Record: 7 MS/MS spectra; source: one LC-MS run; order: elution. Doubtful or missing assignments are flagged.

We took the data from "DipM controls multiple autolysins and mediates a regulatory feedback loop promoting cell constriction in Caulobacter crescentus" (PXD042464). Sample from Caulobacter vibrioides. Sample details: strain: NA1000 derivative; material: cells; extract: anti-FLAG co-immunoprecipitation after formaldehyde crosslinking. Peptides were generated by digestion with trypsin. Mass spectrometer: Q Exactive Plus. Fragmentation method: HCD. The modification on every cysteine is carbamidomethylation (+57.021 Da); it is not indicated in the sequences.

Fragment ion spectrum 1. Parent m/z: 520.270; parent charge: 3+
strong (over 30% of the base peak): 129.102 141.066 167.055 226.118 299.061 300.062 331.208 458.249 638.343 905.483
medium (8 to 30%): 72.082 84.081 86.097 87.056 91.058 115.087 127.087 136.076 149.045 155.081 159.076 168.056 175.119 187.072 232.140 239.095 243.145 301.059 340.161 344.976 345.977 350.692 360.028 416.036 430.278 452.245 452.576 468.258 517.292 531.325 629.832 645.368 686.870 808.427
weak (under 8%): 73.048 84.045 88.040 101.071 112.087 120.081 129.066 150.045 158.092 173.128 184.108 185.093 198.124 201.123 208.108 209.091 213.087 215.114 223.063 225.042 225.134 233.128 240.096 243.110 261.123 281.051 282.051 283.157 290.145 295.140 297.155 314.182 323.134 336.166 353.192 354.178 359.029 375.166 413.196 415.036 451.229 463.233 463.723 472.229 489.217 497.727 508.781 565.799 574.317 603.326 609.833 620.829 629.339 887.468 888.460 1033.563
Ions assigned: 175.119 y1 | 232.140 y2 | 331.208 y3 | 430.278 y4 | 531.325 y5 | 645.368 y6 | 808.427 y7 | 905.483 y8 | 517.292 y9(2+) | 574.317 y10(2+) | 609.833 y11(2+) | 638.343 y12(2+) | 686.870 y13(2+) | 458.249 y13(3+) | 187.072 b2 | 158.092 y1-17 | 215.114 y2-17 | 314.182 y3-17 | 887.468 y8-18 | 888.460 y8-17 | 508.781 y9-17(2+) | 565.799 y10-17(2+) | 629.339 y12-18(2+) | 629.832 y12-17(2+) | 323.134 b4-18 | 159.076 a2 | 226.118 internal-PGA | 243.110 internal-GAN | 340.161 internal-PGAN | 375.166 internal-PYN | 468.258 internal-PGANK | 72.082 V immonium | 84.081 K-17 immonium | 87.056 N immonium | 88.040 D immonium | 112.087 R-17 immonium | 136.076 Y immonium
Rank 1: ADPGANKPYNTVVGR (prob. 0.99)
Elemental formula: C67H107N21O22 | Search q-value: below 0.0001 | From protein: Glutamate synthase [NADPH] large chain (gltB, A0A0H3CDU5) | Precursor neutral mass: 1557.788 Da

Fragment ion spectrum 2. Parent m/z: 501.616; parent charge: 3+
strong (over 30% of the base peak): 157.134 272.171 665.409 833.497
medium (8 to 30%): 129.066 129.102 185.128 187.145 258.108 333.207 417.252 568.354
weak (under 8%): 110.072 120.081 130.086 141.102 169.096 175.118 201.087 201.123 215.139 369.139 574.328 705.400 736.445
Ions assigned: 568.354 y5 | 665.409 y6 | 333.207 y6(2+) | 736.445 y7 | 833.497 y8 | 417.252 y8(2+) | 185.128 b2 | 129.102 y1-18 | 130.086 y1-17 | 201.123 y2-17 | 157.134 a2 | 129.066 internal-GA | 141.102 internal-PA-28 | 169.096 internal-PA | 201.087 internal-AE | 258.108 internal-AEG
Rank 1: LAEGAEVPAPPRPAK (prob. 0.90)
Elemental formula: C67H111N19O20 | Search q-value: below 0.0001 | From protein: Beta-lactamase family protein (CCNA_03603, A0A0H3CDJ1) | Precursor neutral mass: 1501.826 Da

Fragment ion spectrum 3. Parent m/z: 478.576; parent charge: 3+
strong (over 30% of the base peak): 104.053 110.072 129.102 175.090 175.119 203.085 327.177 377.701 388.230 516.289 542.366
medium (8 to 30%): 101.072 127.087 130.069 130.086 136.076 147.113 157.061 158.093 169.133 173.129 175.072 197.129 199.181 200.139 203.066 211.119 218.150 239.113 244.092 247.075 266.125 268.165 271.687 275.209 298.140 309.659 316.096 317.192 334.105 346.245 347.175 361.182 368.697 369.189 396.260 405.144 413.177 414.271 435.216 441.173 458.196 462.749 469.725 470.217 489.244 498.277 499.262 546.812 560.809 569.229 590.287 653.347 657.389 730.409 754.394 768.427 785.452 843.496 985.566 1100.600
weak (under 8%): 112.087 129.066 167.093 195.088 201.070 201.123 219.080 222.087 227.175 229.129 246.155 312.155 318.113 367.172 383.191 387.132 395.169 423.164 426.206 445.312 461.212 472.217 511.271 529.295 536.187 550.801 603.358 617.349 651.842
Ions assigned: 147.113 y1 | 275.209 y2 | 346.245 y3 | 445.312 y4 | 542.366 y5 | 271.687 y5(2+) | 657.389 y6 | 785.452 y7 | 985.566 y9 | 1100.600 y10 | 550.801 y10(2+) | 651.842 y12(2+) | 203.085 b2 | 536.187 b5 | 129.102 y1-18 | 130.086 y1-17 | 768.427 y7-17 | 175.090 a2 | 268.165 internal-PVA | 312.155 internal-DPV | 316.096 internal-MDS-18 | 318.113 internal-AMD | 334.105 internal-MDS | 383.191 internal-DPVA | 396.260 internal-PVAK | 405.144 internal-AMDS | 101.072 Q immonium | 104.053 M immonium
Rank 1: MAMDSLQDPVAKK (prob. 0.99)
Elemental formula: C60H104N16O20S2 | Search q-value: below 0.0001 | From protein: Soluble lytic murein transglycosylase SdpA (sdpA, A0A0H3C7P1) | Precursor neutral mass: 1432.706 Da

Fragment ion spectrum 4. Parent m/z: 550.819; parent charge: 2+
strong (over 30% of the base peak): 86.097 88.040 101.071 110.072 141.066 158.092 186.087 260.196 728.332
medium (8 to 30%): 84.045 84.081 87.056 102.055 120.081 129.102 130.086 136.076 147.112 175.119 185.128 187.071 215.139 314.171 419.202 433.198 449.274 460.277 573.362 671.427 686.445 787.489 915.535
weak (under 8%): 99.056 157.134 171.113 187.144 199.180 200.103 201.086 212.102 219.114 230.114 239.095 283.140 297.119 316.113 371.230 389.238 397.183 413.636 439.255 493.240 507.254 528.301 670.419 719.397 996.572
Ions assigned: 147.112 y1 | 260.196 y2 | 389.238 y3 | 460.277 y4 | 573.362 y5 | 686.445 y6 | 787.489 y7 | 915.535 y8 | 186.087 b2 | 129.102 y1-18 | 130.086 y1-17 | 371.230 y3-18 | 449.274 y8-18(2+) | 297.119 b3-17 | 397.183 b4-18 | 87.056 a1 | 158.092 a2 | 157.134 internal-IA-28 | 185.128 internal-IA | 187.144 internal-TL-28 | 200.103 internal-AQ | 201.086 internal-AE | 212.102 internal-QT-18 | 215.139 internal-TL | 230.114 internal-QT | 314.171 internal-IAE | 84.045 E-18 immonium | 84.081 K-17 immonium | 86.097 L/I immonium | 101.071 Q immonium | 102.055 E immonium
Rank 1: NAQTLIAEIK (prob. 0.99)
Elemental formula: C48H85N13O16 | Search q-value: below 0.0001 | From protein: beta-glucosidase (CCNA_01162, A0A0H3C5R6) | Precursor neutral mass: 1099.623 Da

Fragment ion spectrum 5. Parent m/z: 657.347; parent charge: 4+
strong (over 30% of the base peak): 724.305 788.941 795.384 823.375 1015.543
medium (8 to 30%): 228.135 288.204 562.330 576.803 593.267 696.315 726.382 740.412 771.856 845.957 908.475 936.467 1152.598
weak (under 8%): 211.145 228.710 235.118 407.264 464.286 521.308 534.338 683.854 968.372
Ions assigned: 288.204 y2 | 1015.543 y9 | 1152.598 y10 | 576.803 y10(2+) | 740.412 y13(2+) | 788.941 y14(2+) | 845.957 y15(2+) | 593.267 b5 | 724.305 b6 | 823.375 b7 | 936.467 b8 | 696.315 a6 | 795.384 a7 | 211.145 internal-PL | 228.135 internal-IN | 235.118 internal-HP | 562.330 internal-PLTIH
Rank 1: RYESGMVINPLTIHPDTTLAEIR (prob. 0.90)
Elemental formula: C115H188N32O36S | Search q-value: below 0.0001 | From protein: Inosine-5'-monophosphate dehydrogenase (guaB, A0A0H3C768) | Precursor neutral mass: 2625.359 Da

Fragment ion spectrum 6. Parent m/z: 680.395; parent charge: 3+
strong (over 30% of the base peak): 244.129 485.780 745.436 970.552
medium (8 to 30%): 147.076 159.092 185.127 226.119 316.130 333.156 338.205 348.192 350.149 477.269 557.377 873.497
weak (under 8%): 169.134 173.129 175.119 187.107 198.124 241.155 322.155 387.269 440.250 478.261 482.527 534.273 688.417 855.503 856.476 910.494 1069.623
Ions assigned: 175.119 y1 | 387.269 y3 | 557.377 y5 | 688.417 y6 | 745.436 y7 | 873.497 y8 | 970.552 b9 | 485.780 b9(2+) | 1069.623 b10 | 856.476 y8-17 | 477.269 b9-17(2+) | 187.107 internal-SV | 198.124 internal-PQ-28 | 226.119 internal-PQ
Rank 1: LKSVVQSLDVPQGMGLIVR (prob. 0.90)
Elemental formula: C90H159N25O26S | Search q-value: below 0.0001 | From protein: Ribonuclease E (rne, A0A0H3CAR6) | Precursor neutral mass: 2038.163 Da

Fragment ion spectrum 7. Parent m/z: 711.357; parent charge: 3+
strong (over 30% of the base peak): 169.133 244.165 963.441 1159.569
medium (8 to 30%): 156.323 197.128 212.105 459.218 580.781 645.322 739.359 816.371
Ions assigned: 244.165 y2 | 816.371 y8 | 963.441 y9 | 1159.569 y11 | 212.105 b3-18 | 169.133 internal-VP-28 | 197.128 internal-VP | 645.322 internal-PDFSVV
Rank 1: ASAPDFSVVVPVFDEGEAAPK (prob. 0.60) / something else (prob. 0.40)
Precursor neutral mass: 2131.049 Da